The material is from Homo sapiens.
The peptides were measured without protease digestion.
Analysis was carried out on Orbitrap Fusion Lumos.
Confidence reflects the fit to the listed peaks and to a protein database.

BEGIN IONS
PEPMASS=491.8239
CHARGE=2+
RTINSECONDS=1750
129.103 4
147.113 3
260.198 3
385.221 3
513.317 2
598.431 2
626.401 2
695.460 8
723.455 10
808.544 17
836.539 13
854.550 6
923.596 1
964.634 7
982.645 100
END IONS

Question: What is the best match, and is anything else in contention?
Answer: RIDKPILK
Confidence: 0.99
Close rivals: none found

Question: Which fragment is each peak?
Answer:
982.645: p
808.544: a7
836.539: b7
723.455: b6
695.460: a6
129.103: y1-H2O
260.198: y2
385.221: b3
147.113: y1
513.317: b4
598.431: y5

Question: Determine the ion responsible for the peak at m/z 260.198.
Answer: m/z 260.198 is labelled y2, which refers to the last 2 residues (LK), charge 1+.

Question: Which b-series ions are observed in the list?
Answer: b3, b4, b6 and b7.